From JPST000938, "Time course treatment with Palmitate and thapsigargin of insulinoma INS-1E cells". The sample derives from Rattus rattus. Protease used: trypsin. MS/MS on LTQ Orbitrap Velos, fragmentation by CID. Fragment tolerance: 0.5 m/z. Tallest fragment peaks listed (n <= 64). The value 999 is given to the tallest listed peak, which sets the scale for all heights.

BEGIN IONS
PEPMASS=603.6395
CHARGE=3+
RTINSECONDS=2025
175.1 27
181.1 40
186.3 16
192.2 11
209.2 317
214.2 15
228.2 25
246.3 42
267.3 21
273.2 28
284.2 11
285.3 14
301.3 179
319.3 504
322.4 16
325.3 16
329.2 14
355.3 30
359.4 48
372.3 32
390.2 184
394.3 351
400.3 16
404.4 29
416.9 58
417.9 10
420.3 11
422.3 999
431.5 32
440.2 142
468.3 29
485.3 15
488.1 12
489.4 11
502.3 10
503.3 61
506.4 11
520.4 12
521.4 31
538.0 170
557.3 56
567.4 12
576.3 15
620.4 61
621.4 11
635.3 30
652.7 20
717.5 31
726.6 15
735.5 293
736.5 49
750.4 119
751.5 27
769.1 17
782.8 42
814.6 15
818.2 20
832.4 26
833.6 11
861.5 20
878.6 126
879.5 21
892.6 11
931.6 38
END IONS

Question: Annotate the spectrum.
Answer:
175.1	y1+
246.3	y2+
359.4	y3+
503.3	b2-H2O+
521.4	b2+
538.0	y9++
620.4	b3+
621.4	b3+ isotope
635.3	y5+
735.5	b4+
736.5	b4+ isotope
750.4	y6+
751.5	y6+ isotope
818.2	b12++
878.6	y7+
879.5	y7+ isotope
931.6	b6+

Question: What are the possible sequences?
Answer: (+304.21)-DTVDPVQDEM(+15.99)LAR 0.99